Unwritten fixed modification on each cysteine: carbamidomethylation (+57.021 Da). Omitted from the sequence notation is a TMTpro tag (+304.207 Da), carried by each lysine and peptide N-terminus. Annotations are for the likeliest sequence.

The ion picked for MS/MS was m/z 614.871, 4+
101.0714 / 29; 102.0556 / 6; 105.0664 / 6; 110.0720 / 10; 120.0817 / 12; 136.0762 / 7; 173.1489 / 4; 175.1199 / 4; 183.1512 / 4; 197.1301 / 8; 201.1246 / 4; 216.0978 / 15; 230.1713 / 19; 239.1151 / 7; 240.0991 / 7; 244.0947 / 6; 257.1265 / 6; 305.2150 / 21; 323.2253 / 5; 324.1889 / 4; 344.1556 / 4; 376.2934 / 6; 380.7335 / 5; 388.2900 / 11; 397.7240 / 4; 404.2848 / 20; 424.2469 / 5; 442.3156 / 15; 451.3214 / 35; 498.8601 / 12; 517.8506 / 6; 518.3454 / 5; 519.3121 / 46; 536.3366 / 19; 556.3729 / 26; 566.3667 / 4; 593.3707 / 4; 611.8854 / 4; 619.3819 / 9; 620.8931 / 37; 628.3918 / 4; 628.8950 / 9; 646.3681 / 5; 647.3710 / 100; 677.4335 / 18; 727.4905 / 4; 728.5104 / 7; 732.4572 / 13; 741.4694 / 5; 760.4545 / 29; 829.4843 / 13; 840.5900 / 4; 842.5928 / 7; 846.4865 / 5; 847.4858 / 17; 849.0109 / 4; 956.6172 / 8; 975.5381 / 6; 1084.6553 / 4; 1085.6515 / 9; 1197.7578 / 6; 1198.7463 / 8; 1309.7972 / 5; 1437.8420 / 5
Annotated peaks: y1 (451.3214), y2^2 (442.3156), y3^2 (498.8601), y4^2 (556.3729), y5^2 (620.8931), y6^2 (677.4335), y7^2 (741.4694), y9^2 (849.0109), b1 (404.2848), b2 (519.3121), b3 (647.3710), b4 (760.4545), b5 (847.4858), b6 (975.5381), y5-H2O^2 (611.8854), y7-H2O^2 (732.4572), b5-H2O (829.4843), a1 (376.2934), a3 (619.3819), int(LS) (201.1246), int(SQ) (216.0978), int(DQ) (244.0947), int(QQ) (257.1265), int(SQQ) (344.1556), imm(Q) (101.0714), imm(E) (102.0556), whole tag (305.2150)
Ranking:
* VDQLSQQLEDLKK (99%)
Theoretical neutral mass: 2455.4468 Da
Matched intensity: 67%
Backbone bonds with an ion: 12 of 12
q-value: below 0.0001
From protein: Apoptosis-stimulating of p53 protein 1 (Ppp1r13b, Q62415)
Location: 235-247
Protein's organism: Mus musculus

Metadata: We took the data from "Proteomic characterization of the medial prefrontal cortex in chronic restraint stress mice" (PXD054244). The sample material stems from Mus musculus. The sample: material: medial prefrontal cortex. For digestion, trypsin was used. What were the spectra measured on? Orbitrap Fusion Lumos.